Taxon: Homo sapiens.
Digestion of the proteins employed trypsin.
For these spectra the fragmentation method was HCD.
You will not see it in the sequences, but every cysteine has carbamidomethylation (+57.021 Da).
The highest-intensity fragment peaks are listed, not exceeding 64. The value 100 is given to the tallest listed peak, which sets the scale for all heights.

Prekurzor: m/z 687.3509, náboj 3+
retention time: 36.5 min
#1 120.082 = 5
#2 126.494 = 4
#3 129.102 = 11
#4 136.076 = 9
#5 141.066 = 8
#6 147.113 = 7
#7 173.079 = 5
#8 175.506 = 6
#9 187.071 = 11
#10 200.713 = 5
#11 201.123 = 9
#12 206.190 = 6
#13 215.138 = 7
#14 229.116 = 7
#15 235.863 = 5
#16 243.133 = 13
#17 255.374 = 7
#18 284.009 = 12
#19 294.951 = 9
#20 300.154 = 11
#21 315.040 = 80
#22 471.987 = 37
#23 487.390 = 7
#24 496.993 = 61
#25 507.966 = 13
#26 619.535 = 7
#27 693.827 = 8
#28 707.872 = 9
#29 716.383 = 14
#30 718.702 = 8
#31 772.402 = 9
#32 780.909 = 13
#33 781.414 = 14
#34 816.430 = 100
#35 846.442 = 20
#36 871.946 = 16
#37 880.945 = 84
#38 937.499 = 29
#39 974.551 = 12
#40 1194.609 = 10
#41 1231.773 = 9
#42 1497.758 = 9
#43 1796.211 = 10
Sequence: ADLEAQ(+0.98)QESLKEEQLSLK
Est. probability: 80%
Alternative assignments: ADLEAQQ(+0.98)ESLKEEQLSLK, 5%
Fragment ions (top candidate): 129.102 y1-H2O+, 147.113 y1+, 187.071 b2+, 201.123 int(SL), 215.138 int(LE-CO), 229.116 int(DL), 243.133 int(LE), 300.154 b3+, 707.872 y12-NH3++, 716.383 y12++, 772.402 y13-NH3++, 780.909 y13++, 781.414 y13++ 13C, 816.430 y14++, 846.442 y7+, 871.946 y15-H2O++, 880.945 y15++, 937.499 y16++, 974.551 y8+